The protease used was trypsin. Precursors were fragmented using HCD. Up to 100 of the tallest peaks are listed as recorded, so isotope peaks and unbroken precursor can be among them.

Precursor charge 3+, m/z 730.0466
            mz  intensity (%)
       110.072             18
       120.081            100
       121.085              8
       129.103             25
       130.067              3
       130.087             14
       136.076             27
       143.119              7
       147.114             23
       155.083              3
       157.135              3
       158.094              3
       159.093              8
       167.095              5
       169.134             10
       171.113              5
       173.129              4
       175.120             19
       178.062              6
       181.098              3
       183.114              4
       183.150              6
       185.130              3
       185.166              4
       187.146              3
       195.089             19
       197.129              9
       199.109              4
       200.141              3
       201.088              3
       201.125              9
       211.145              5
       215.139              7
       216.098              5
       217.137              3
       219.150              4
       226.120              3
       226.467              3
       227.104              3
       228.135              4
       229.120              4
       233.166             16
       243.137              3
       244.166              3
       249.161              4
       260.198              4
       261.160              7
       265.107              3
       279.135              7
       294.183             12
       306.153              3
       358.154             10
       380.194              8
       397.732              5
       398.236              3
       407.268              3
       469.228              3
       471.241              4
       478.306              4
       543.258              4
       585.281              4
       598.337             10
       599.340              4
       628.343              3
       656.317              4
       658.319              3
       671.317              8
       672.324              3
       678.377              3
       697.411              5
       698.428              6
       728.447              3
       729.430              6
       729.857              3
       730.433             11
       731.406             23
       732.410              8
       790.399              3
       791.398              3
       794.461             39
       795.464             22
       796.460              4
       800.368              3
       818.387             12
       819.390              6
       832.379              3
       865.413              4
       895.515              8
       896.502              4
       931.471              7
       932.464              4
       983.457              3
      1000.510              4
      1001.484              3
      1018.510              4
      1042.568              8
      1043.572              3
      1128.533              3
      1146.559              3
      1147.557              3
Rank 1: ELHYQFLSQFTPVFYIR (0.99)
Modifications: none | Formula: C107H150N24O26 | Monoisotopic mass: 2187.1153 Da | Precursor mass error: +1.2 ppm | Neutral mass: 2187.118 Da | Residues whose order the peaks leave open: E1-L2, F14-I16
Peak labels: imm(F) = 120.081 | y6 = 794.461 | imm(Y) = 136.076 | y6 M+1 = 795.464 | y1 = 175.120 | imm(H) = 110.072 | internal FL-CO = 233.166 | b6 = 818.387 | y4 = 598.337 | internal PV-CO = 169.134 | internal LS = 201.125 | internal PV = 197.129 | b5 = 671.317 | y8 = 1042.568 | imm(F) M+1 = 121.085 | y7 = 895.515 | b3 = 380.194 | internal FL = 261.160 | a2 = 215.139 | b7 = 931.471 | b6 M+1 = 819.390 | y5 = 697.411 | internal TP-CO = 171.113 | y6(2+) = 397.732 | internal SQ = 216.098 | internal LS-CO = 173.129 | internal LS-H2O = 183.114 | internal TP = 199.109 | y4 M+1 = 599.340 | b4 = 543.258 | b8 = 1018.510 | b9 = 1146.559 | y8 M+1 = 1043.572 | b8-NH3 = 1001.484 | b2 = 243.137 | b5 M+1 = 672.324 | y1-NH3 = 158.094 | y6(2+) M+1 = 398.236 | b6-H2O = 800.368 | internal TP-H2O = 181.098 | b9 M+1 = 1147.557